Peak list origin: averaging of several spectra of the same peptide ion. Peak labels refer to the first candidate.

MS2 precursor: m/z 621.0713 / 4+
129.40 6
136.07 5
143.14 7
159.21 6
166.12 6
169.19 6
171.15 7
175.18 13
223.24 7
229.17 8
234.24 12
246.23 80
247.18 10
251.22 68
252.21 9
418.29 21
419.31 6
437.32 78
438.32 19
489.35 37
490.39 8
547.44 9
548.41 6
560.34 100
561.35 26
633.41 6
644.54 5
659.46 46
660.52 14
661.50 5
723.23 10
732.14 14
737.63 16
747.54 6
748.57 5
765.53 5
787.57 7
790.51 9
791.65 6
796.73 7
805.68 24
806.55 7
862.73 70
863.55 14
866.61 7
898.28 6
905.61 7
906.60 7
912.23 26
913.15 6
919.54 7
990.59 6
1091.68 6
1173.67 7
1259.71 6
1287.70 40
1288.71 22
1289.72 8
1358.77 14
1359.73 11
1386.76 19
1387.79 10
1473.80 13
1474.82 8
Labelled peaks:
- 175.18: y1 +R
- 246.23: y2 +A
- 418.29: y4 +GD
- 489.35: y5 +A
- 560.34: y6 +A
- 659.46: y7 +V
- 790.51: y22^3+
- 251.22: b2 +LH
- 437.32: b3 +W
- 633.41: b5 +PV
- 732.14: b13^2+
- 805.68: b14^2+ +F
- 862.73: b15^2+ +N
- 912.23: b16^2+ +V
- 229.17: y2-17
- 1287.70: y13-17
- 765.53: y15-18^2+
- 234.24: b2-17
- 787.57: b7-18
- 1358.77: b12-17
- 723.23: b13-18^2+
- 223.24: a2
- 159.21: W immonium
- 438.32: b3 13C
- 490.39: y5 13C
- 561.35: y6 13C
- 660.52: y7 13C
- 1288.71: y13-17 13C
- 1359.73: b12-17 13C
Candidates, best first:
1. LHWPVTAESRPTSFNVVAAGDAR - 0.99
Calculated monoisotopic mass: 2480.2561 Da; Intensity explained: 75%

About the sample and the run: The biological source of the sample is Zea mays. Ion dissociation was performed by HCD. The fragment scans are low resolution (about ±0.5 m/z).